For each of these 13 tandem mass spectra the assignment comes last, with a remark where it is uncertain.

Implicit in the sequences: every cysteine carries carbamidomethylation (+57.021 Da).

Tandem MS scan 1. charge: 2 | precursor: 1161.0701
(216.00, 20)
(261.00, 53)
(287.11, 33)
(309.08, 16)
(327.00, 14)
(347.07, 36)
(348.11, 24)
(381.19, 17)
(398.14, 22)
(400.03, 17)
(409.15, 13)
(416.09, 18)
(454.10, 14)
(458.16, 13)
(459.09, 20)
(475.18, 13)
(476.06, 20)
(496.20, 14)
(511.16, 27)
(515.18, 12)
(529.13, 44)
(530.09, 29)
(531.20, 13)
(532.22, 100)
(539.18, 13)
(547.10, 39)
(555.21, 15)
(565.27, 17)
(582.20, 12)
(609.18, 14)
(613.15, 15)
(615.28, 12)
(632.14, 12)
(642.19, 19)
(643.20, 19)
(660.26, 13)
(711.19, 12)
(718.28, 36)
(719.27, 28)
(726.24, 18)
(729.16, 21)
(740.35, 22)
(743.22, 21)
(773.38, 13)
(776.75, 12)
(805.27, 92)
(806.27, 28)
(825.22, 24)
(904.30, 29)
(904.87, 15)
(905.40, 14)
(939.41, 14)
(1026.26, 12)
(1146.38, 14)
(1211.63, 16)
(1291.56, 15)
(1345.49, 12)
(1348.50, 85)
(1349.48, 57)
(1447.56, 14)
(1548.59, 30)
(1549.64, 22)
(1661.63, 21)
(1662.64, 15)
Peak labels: 532.22 [y5+] | 805.27 [y7+] | 1348.50 [y12+] | 1349.48 [y12+ 13C] | 261.00 [b2+] | 529.13 [b5-H2O+] | 547.10 [b5+] | 347.07 [y3+] | 718.28 [y6+] | 1548.59 [y14+] | 904.30 [y8+] | 806.27 [y7+ 13C] | 1549.64 [y14+ 13C] | 1661.63 [y15+] | 476.06 [b4+] | 459.09 [b4-NH3+] | 643.20 [b6-NH3+] | 642.19 [b6-H2O+] | 1662.64 [y15+ 13C] | 1291.56 [y11+] | 1447.56 [y13+] | 458.16 [y4-NH3+ or b4-H2O+] | 475.18 [y4+] | 660.26 [b6+] | 773.38 [b7+] | 515.18 [y5-NH3+] | 632.14 [a6+]
Call: MESQALLTVGEEEVSWGQSLK
Estimated confidence: 0.99
Calculated mass: 2320.1257 Da
Cleavages seen: 14 of 20
Protein match: peptidylprolyl isomerase (Tery_3559, Q10YN0)
Residues: 1-21
Protein's organism: Trichodesmium erythraeum

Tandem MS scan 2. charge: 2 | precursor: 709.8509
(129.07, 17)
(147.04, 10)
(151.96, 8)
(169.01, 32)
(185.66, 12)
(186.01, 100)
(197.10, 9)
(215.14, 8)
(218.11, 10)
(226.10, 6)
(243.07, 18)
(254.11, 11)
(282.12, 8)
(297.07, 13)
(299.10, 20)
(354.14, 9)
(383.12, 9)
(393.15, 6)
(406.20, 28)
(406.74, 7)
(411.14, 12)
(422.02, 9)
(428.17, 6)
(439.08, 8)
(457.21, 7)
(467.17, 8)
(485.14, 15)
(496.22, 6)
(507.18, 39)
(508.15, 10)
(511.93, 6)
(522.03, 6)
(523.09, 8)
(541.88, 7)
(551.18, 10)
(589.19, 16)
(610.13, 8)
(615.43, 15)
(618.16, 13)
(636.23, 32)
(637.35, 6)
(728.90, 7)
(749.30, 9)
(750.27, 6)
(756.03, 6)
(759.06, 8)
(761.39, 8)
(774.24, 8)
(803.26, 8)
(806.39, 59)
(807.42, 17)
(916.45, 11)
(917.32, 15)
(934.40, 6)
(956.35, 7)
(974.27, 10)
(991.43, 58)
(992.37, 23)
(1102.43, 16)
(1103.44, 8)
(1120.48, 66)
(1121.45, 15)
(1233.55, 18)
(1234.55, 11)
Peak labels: 186.01 [b2+] | 1120.48 [y11+] | 806.39 [y8+] | 991.43 [y10+] | 507.18 [y5+] | 169.01 [b2-NH3+] | 636.23 [y6+] | 406.20 [y4+] | 992.37 [y10+ 13C] | 299.10 [b3+] | 1233.55 [y12+] | 807.42 [y8+ 13C] | 129.07 [y1-H2O+] | 1102.43 [y11-H2O+] | 485.14 [b5+] | 1121.45 [y11+ 13C] | 917.32 [y9-NH3+] | 618.16 [y6-H2O+] | 411.14 [b4-NH3+] | 916.45 [y9-H2O+] | 1234.55 [y12+ 13C] | 218.11 [y2+] | 508.15 [y5+ 13C] | 147.04 [y1+] | 749.30 [y7+] | 282.12 [b3-NH3+] | 467.17 [b5-H2O+] | 457.21 [a5+] | 637.35 [y6+ 13C] | 428.17 [b4+] | 496.22 [y10++] | 934.40 [y9+]
Call: GQIEGQGLETGMAK
Estimated confidence: 0.99
Calculated mass: 1417.6871 Da
Cleavages seen: 11 of 13
Protein match: Elongation factor G 1 (fusA1, Q118Z3)
Residues: 625-638
Protein's organism: Trichodesmium erythraeum

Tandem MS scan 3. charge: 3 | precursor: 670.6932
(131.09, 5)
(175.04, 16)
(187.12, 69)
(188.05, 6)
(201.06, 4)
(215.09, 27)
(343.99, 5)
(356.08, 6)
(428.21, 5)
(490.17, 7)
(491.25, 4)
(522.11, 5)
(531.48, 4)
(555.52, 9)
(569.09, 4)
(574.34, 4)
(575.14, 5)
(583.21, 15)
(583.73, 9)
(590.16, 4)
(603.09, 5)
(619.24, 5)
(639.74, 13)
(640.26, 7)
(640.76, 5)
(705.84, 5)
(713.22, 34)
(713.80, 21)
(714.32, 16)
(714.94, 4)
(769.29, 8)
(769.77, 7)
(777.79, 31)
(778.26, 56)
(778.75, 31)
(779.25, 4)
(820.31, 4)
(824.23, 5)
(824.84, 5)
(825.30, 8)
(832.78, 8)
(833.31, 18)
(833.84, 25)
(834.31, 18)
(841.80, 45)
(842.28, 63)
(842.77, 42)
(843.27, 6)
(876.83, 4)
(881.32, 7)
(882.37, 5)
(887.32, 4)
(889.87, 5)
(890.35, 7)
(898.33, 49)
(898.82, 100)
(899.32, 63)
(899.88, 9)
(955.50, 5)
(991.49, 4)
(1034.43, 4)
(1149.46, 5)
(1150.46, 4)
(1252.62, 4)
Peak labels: 898.82 [y14++] | 187.12 [a2+] | 842.28 [y13++] | 778.26 [y12++] | 713.22 [y11++] | 215.09 [b2+] | 833.31 [y13-H2O++ or y13-NH3++] | 175.04 [y1+] | 583.21 [y9++] | 639.74 [y10++] | 769.29 [y12-H2O++ or y12-NH3++] | 490.17 [y4+] | 619.24 [y5+]
Call: TLLQEFLNFREETLTR
Estimated confidence: 0.99
Calculated mass: 2009.0582 Da
Cleavages seen: 9 of 15
Protein match: DNA topoisomerase (ATP-hydrolyzing) (Tery_1901, Q114B8)
Residues: 358-373
Protein's organism: Trichodesmium erythraeum

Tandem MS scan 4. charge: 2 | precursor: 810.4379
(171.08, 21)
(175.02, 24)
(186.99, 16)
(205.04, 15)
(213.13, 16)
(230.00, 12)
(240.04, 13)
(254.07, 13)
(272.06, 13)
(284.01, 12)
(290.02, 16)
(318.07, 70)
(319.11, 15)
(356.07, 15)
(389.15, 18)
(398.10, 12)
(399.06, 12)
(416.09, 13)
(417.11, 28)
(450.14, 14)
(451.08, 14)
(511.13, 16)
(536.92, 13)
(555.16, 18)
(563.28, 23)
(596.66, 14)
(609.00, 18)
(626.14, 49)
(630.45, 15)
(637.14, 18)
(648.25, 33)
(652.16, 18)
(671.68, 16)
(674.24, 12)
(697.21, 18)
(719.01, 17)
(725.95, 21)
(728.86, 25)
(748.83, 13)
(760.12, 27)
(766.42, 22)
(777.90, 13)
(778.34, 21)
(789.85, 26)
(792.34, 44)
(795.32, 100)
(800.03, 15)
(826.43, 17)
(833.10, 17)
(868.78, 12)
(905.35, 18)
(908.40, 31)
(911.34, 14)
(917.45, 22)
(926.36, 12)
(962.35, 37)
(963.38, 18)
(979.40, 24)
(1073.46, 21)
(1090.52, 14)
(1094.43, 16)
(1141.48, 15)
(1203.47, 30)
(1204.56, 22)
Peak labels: 318.07 [b3+] | 792.34 [y7+] | 962.35 [y9+] | 1203.47 [y11+] | 417.11 [b4+] | 563.28 [y5+] | 1204.56 [y11+ 13C] | 1073.46 [y10-NH3+] | 389.15 [a4+] | 963.38 [y9+ 13C] | 697.21 [b7-H2O+] | 905.35 [y8+] | 186.99 [b2-H2O+] | 290.02 [a3+] | 205.04 [b2+] | 911.34 [b9-H2O+] | 1090.52 [y10+] | 450.14 [y4+] | 399.06 [b4-H2O+] | 674.24 [y6-NH3+]
Call: M[+15.9949]GLVIQGITQLDTSK
Estimated confidence: 0.99
Calculated mass: 1618.8600 Da
Cleavages seen: 9 of 14
Protein match: DUF4384 domain-containing protein (Tery_1104, Q116V5)
Residues: 122-136
Protein's organism: Trichodesmium erythraeum

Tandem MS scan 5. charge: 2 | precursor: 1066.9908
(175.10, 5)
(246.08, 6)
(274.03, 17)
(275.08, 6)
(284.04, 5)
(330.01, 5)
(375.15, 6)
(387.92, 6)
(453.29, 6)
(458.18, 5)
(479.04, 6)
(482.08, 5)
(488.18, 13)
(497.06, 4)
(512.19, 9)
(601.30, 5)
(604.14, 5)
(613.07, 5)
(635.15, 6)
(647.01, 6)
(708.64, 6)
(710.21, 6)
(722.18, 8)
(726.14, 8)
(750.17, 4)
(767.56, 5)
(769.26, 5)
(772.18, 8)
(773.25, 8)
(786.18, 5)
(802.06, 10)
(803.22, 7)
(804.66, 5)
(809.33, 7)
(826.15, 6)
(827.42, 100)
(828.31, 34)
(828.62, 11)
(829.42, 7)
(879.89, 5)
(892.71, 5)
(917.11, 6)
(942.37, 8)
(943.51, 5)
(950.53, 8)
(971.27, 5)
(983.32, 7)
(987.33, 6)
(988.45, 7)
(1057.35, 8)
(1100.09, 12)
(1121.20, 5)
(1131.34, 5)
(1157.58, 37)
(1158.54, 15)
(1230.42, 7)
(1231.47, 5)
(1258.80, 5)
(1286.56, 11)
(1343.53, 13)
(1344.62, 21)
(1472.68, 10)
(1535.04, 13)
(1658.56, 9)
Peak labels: 827.42 [y7+] | 1157.58 [y10+] | 828.31 [y7+ 13C] | 274.03 [b2+] | 1158.54 [y10+ 13C] | 488.18 [y4+] | 1343.53 [y12+] | 1286.56 [y11+] | 1472.68 [y13+] | 1658.56 [y15+] | 942.37 [y8+] | 772.18 [b7-H2O+] | 809.33 [y7-H2O+] | 375.15 [y3+] | 387.92 [b3+] | 246.08 [a2+] | 943.51 [y8+ 13C] | 601.30 [y5+] | 175.10 [y1+] | 458.18 [b4-NH3+]
Call: SWNSGEEGETNDPEILSLR
Estimated confidence: 0.99
Calculated mass: 2131.9658 Da
Cleavages seen: 13 of 18
Protein match: Glycogen debranching enzyme GlgX (Tery_3430, Q10Z01)
Residues: 488-506
Protein's organism: Trichodesmium erythraeum

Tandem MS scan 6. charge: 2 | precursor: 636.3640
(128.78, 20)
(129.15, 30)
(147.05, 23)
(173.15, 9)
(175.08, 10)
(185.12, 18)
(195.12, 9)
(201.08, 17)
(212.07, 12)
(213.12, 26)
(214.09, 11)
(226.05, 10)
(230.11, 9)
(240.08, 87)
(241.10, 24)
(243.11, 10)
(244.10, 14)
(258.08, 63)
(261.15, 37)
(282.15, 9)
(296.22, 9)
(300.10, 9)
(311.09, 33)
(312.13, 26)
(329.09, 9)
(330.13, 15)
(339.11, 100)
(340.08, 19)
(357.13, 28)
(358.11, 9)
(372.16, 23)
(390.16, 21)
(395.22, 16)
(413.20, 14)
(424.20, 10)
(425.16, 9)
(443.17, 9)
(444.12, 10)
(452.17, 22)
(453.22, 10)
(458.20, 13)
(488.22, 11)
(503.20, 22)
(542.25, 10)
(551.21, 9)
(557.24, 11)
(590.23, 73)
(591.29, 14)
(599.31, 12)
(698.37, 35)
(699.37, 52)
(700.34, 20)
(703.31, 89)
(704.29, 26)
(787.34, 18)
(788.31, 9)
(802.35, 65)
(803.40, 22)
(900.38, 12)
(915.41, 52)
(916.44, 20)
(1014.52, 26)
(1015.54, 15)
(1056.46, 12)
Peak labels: 339.11 [b3-H2O+] | 703.31 [y6+] | 240.08 [b2-H2O+] | 590.23 [y5+] | 802.35 [y7+] | 258.08 [b2+] | 915.41 [y8+] | 261.15 [y2+] | 357.13 [b3+] | 704.29 [y6+ 13C] | 1014.52 [y9+] | 372.16 [y3-H2O+] | 147.05 [y1+] | 503.20 [y4+] | 803.40 [y7+ 13C] | 452.17 [b4-H2O+] | 390.16 [y3+] | 916.44 [y8+ 13C] | 1015.54 [y9+ 13C] | 591.29 [y5+ 13C] | 244.10 [y2-NH3+] | 458.20 [y8++] | 243.11 [y2-H2O+] | 230.11 [a2+] | 358.11 [b3+ 13C] | 329.09 [a3+] | 551.21 [b5-H2O+]
Call: EQVLVISLENK
Estimated confidence: 0.99
Calculated mass: 1270.7133 Da
Cleavages seen: 9 of 10
Protein match: Protein serine/threonine phosphatase (Tery_3509, Q10YS5)
Residues: 4-14
Protein's organism: Trichodesmium erythraeum

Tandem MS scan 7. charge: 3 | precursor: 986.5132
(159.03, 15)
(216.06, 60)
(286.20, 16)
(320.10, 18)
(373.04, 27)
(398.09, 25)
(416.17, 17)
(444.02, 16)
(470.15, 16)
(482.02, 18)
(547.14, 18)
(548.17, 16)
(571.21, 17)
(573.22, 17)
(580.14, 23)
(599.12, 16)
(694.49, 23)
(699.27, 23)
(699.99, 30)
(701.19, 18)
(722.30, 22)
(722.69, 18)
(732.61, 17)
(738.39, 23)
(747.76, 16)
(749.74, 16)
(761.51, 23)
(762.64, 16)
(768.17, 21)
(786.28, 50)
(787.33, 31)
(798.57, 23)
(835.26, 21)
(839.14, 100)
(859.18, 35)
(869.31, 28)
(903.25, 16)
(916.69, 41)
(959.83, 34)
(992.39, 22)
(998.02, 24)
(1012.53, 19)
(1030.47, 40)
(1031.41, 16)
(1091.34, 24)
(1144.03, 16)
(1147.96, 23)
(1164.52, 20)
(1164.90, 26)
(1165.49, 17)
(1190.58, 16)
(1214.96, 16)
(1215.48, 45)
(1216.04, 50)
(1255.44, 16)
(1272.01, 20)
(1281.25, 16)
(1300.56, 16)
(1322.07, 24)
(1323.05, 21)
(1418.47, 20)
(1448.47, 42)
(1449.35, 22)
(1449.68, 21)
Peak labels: 786.28 [b15++] | 916.69 [b17++] | 959.83 [y18++] | 798.57 [b8+] | 694.49 [y13++] | 722.69 [y14++] | 286.20 [b3+]
Call: IATVGVEKIKTMIEGFDDISHGGMPVGR
Estimated confidence: 0.90
Calculated mass: 2956.5150 Da
Cleavages seen: 6 of 27
Protein match: Circadian clock oscillator protein KaiC (kaiC, Q10Y24)
Residues: 13-40
Protein's organism: Trichodesmium erythraeum

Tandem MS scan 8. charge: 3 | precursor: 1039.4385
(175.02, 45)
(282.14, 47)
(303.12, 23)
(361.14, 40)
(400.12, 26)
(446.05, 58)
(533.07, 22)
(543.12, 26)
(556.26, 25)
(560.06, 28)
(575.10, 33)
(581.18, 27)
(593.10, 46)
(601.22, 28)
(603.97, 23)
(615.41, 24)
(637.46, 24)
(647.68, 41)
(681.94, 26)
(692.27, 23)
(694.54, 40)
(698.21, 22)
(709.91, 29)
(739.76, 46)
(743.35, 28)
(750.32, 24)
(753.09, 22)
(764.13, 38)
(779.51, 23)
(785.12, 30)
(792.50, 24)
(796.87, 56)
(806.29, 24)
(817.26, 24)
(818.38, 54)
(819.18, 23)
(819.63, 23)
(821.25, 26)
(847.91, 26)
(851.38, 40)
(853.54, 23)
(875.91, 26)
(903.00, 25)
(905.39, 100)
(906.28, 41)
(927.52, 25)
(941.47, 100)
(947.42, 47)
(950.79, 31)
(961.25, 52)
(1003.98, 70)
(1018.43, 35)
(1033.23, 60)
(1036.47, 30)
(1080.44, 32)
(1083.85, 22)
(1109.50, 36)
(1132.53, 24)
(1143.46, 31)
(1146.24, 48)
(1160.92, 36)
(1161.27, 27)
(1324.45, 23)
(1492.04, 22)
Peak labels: 905.39 [y8+] | 446.05 [b4+] | 818.38 [y7+] | 593.10 [b5+] | 175.02 [y1+] | 906.28 [y8+ 13C] | 361.14 [y3+] | 1018.43 [y9+] | 575.10 [b5-H2O+] | 543.12 [b9++] | 821.25 [b7-H2O+] | 681.94 [y12++] | 1132.53 [y10+] | 692.27 [b6+] | 1492.04 [y25-H2O++]
Call: DSDQFVFMDM[+15.9949]ETYEETNLSSEQIGER
Estimated confidence: 0.50
Other contenders: DSDQFVFM[+15.9949]DMETYEETNLSSEQIGER (0.35)
Protein match: Elongation factor P (efp, Q116D6)
Residues: 76-101
Protein's organism: Trichodesmium erythraeum

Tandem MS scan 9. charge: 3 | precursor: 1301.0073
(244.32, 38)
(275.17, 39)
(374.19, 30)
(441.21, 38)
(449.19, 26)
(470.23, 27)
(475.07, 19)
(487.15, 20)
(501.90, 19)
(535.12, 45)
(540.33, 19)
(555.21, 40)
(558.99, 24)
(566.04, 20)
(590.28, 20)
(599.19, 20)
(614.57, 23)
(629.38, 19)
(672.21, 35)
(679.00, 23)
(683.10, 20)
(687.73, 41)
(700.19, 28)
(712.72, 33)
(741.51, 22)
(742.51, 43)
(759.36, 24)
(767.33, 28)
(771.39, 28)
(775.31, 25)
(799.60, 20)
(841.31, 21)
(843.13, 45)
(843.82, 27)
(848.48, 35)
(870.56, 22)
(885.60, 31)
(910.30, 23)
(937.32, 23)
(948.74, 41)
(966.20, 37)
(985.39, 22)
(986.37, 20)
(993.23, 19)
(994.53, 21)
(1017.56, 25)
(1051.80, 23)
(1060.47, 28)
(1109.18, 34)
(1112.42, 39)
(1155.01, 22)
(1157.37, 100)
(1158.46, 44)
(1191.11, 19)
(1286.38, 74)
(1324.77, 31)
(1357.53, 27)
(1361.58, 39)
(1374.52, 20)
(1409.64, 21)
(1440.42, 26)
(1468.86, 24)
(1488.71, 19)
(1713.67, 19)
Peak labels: 1157.37 [y11+] | 1158.46 [y11+ 13C] | 275.17 [y2+] | 244.32 [y4++] | 374.19 [y3+] | 700.19 [b8-H2O+] | 1060.47 [y10+] | 771.39 [y7+] | 1357.53 [b14-NH3+ or y13-H2O+] | 470.23 [y4-NH3+] | 590.28 [b6+] | 1374.52 [b14+] | 487.15 [y4+] | 1488.71 [b15+] | 1713.67 [y32++]
Call: TVGAM[+15.9949]NGAISTEILNPTELLEQVQFAPSMAGLNLVQK
Estimated confidence: 0.90
Calculated mass: 3900.0013 Da
Cleavages seen: 10 of 36
Protein match: Carbamoyl phosphate synthase small chain (carA, Q112P0)
Residues: 127-163
Protein's organism: Trichodesmium erythraeum

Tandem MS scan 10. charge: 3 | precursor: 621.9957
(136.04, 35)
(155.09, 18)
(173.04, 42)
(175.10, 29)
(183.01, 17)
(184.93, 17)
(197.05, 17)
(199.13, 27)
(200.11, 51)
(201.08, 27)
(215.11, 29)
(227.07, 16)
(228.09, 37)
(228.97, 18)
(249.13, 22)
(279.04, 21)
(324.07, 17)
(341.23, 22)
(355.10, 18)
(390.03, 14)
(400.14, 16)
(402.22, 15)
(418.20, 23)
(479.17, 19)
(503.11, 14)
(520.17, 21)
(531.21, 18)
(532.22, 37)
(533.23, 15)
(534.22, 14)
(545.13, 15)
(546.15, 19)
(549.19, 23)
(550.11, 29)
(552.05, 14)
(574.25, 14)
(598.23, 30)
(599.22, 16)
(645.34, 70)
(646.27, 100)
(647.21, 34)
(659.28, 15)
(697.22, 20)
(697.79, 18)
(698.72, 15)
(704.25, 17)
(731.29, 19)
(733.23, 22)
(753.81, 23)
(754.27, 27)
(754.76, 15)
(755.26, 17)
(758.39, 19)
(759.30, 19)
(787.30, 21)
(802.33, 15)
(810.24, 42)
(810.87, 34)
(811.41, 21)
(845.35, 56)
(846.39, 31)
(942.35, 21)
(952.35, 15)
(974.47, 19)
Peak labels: 645.34 [y6+] | 845.35 [y8+] | 200.11 [a2+] | 228.09 [b2+] | 532.22 [y5+] | 136.04 [imm(Y)] | 846.39 [y8+ 13C] | 418.20 [y4+] | 341.23 [b3+] | 974.47 [y9+] | 758.39 [y7+] | 704.25 [b6+] | 533.23 [y5+ 13C] | 802.33 [b7-NH3+]
Call: NILAEYDAESLLNTGIK
Estimated confidence: 0.99
Calculated mass: 1862.9626 Da
Cleavages seen: 9 of 16
Protein match: Uncharacterized protein (Tery_3158, Q10ZN8)
Residues: 161-177
Protein's organism: Trichodesmium erythraeum

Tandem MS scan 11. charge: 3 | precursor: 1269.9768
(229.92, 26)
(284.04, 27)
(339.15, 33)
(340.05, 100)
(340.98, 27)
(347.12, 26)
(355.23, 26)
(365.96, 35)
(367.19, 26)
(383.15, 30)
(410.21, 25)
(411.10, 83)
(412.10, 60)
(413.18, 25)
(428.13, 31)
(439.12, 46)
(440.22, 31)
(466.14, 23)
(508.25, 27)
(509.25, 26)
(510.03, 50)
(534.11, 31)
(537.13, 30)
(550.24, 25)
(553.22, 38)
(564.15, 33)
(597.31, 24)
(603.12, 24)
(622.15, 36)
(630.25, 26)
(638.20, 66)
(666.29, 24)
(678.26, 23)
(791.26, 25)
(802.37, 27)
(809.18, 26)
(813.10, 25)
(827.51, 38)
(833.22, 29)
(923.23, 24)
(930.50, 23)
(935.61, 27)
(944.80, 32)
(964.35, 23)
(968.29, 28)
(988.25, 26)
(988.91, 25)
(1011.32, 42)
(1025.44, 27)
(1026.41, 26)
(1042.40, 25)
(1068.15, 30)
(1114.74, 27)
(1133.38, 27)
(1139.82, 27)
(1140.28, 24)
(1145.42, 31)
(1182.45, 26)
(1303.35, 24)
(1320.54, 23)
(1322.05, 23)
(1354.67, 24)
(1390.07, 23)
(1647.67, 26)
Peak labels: 340.05 [b4-NH3+] | 411.10 [b5-NH3+] | 339.15 [b4-H2O+] | 428.13 [b5+] | 802.37 [y8+] | 410.21 [b5-H2O+] | 597.31 [b7-NH3+] | 1354.67 [y13+]
Call: QGNGAVSVIDYPEGPDGLPVLEVM[+15.9949]NITSHLSGGILDK
Estimated confidence: 0.60

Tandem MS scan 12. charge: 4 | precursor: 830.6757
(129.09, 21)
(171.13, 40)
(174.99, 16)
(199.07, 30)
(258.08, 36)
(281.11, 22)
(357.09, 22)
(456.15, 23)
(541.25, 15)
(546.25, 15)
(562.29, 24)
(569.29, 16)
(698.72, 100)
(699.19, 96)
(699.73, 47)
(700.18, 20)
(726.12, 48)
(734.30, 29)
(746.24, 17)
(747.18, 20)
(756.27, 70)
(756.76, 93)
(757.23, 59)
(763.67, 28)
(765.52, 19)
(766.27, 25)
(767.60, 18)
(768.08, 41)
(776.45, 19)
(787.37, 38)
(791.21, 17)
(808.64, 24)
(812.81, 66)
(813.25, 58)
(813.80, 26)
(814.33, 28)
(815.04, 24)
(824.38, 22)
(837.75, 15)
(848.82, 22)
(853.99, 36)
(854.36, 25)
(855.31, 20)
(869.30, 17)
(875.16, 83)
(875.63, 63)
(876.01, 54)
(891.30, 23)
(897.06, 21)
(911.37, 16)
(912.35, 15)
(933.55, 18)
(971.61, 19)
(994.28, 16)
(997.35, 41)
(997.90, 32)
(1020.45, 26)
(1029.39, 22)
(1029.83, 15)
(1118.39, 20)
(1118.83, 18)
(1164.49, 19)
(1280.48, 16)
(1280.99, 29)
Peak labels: 875.16 [y23+++] | 756.27 [y13++] | 812.81 [y14++] | 997.35 [b27+++] | 171.13 [a2+] | 199.07 [b2+] | 456.15 [b4+] | 848.82 [b15++] | 1029.39 [y18++] | 776.45 [b7-H2O+] | 767.60 [y20+++] | 869.30 [y15++ or y23-H2O+++] | 569.29 [b5+] | 174.99 [y1+] | 541.25 [y8++ or a5+]
Call: VVEQLKPLLDKGDM[+15.9949]IIDGGNSLYEDTERR
Estimated confidence: 0.99
Calculated mass: 3318.6766 Da
Cleavages seen: 10 of 28
Protein match: 6-phosphogluconate dehydrogenase, decarboxylating (Tery_1834, Q114I4)
Residues: 84-112
Protein's organism: Trichodesmium erythraeum

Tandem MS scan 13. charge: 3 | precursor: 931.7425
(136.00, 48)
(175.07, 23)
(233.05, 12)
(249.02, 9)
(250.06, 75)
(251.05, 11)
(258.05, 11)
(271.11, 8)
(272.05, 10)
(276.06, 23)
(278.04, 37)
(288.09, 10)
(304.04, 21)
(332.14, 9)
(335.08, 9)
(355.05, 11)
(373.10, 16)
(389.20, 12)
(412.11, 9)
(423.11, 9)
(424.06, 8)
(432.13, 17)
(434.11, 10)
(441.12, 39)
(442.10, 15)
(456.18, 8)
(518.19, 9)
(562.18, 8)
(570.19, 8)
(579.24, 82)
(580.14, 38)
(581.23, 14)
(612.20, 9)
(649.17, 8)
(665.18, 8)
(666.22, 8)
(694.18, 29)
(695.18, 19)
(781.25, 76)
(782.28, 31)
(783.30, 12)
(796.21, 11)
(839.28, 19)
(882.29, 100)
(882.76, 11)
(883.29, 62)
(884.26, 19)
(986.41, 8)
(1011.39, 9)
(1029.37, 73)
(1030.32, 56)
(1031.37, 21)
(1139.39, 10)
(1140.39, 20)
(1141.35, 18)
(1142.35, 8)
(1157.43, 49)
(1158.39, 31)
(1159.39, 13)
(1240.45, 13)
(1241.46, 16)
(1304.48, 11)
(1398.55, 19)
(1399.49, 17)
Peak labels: 882.29 [y7+] | 579.24 [y4+] | 781.25 [y6+] | 250.06 [a2+] | 1029.37 [y8+] | 1030.32 [y8+ 13C] | 1157.43 [y9+] | 136.00 [imm(Y)] | 441.12 [b3+] | 580.14 [y4+ 13C] | 278.04 [b2+] | 782.28 [y6+ 13C] | 1158.39 [y9+ 13C] | 694.18 [y5+] | 175.07 [y1+] | 304.04 [y2+] | 1140.39 [y9-NH3+] | 1141.35 [y9-NH3+ 13C] | 432.13 [y3+] | 442.10 [b3+ 13C] | 796.21 [y13-H2O++] | 1304.48 [y10+] | 882.76 [b16++] | 1139.39 [y9-H2O+] | 423.11 [b3-H2O+] | 1011.39 [y8-H2O+] | 612.20 [b5+] | 562.18 [y4-NH3+]
Call: NYYNGVTGVDTFGTM[+15.9949]QFTSDFQER
Estimated confidence: 0.99
Calculated mass: 2792.2024 Da
Cleavages seen: 13 of 23
Protein match: Nitrogenase protein alpha chain (nifD, O84929)
Residues: 96-119
Protein's organism: Trichodesmium erythraeum

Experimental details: Organism(s): Trichodesmium erythraeum IMS101. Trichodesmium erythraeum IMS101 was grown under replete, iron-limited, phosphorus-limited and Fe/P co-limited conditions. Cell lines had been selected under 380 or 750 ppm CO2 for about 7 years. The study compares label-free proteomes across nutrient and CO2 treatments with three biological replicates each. The sample: strain: IMS101. Proteins were digested with trypsin. The instrument was Orbitrap Fusion. Fragment tolerance: 0.5 m/z.